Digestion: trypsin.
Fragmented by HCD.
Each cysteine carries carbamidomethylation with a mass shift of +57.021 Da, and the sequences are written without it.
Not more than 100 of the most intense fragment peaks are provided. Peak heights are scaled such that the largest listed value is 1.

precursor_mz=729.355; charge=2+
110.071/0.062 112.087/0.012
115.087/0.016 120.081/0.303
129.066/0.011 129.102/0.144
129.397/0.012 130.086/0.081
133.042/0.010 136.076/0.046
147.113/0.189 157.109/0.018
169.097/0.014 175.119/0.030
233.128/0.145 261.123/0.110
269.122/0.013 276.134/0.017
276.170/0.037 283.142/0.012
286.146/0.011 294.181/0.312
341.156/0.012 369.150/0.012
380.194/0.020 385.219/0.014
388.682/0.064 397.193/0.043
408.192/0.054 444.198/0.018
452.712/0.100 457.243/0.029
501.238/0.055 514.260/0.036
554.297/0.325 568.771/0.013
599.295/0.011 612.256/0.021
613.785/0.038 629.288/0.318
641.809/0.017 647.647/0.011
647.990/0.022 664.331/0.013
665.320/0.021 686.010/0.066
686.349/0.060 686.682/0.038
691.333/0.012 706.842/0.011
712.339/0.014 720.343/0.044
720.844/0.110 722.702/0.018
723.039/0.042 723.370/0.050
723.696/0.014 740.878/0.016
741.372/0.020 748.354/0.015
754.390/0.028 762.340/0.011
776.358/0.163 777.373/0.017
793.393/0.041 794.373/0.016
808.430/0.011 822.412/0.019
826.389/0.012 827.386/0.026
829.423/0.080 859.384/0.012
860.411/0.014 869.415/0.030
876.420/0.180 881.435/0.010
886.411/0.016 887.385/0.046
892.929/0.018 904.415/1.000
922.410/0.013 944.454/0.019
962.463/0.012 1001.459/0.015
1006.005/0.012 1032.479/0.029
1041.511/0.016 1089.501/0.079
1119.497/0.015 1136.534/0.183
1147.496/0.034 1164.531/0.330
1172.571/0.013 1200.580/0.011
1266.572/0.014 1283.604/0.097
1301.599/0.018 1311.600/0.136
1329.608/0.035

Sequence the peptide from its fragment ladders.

Since the precursor at m/z 729.355 has charge 2+, its neutral mass is 1456.695 Da.

For the y series, read from the C-terminus and start from water plus a proton (19.018):
y1 147.113: +128.095 = K
y2 294.181: +147.068 = F
y3 457.243: +163.062 = Y
y4 554.297: +97.054 = P
y6 829.423: +275.126 = a gap (could be F + Q, or K + M(+15.99), in either order)
y7 944.454: +115.031 = D
y9 1172.571: +228.117 = a gap (could be D + L/I, or E + V, in either order)
y10 1301.599: +129.028 = E
From the last y ion up to MH+: 156.10 = R

From a start of one proton (1.007), the b ions read from the N-terminal end:
b? 385.219: +384.212 = a gap of unknown composition
b? 514.260: +129.041 = E
b? 629.288: +115.028 = D
b? 776.358: +147.070 = F
b? 904.415: +128.057 = Q
b? 1001.459: +97.044 = P
b? 1164.531: +163.072 = Y
b? 1311.600: +147.069 = F
Remaining mass between the last b ion and MH+ - H2O: 128.09 = K

Joining the ladders at b 385.219 and y 1172.571: 99.08 = V

We match the spectrum to REVEDFQPYFK, calculated mass 1456.699 Da.

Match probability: 99%
Peak identities: 112.087 = imm R-17 | 120.081 = imm F | 129.102 = y1-18 | 130.086 = y1-17 | 136.076 = imm Y | 147.113 = y1 | 233.128 = internal PY-28 | 261.123 = internal PY | 269.122 = b2-17 | 276.134 = internal FQ | 276.170 = y2-18 | 294.181 = y2 | 385.219 = b3 | 388.682 = b6^2 | 408.192 = internal PYF | 444.198 = b7-17^2 | 452.712 = b7^2 | 457.243 = y3 | 501.238 = b8^2 | 514.260 = b4 | 554.297 = y4 | 612.256 = b5-17 | 629.288 = b5 | 720.343 = prec-18^2 | 720.844 = prec-17^2 | 776.358 = b6 | 829.423 = y6 | 876.420 = a7 | 886.411 = b7-18 | 887.385 = b7-17 | 904.415 = b7 | 944.454 = y7 | 1001.459 = b8 | 1136.534 = a9 | 1147.496 = b9-17 | 1164.531 = b9 | 1172.571 = y9 | 1283.604 = y10-18 | 1301.599 = y10 | 1311.600 = b10
Probable second peptide in the scan: SGSHGYDMSTFIR [z=2] - 175.119 = y1 | 369.150 = b4 | 754.390 = y6 | 869.415 = y7 | 1032.479 = y8 | 1089.501 = y9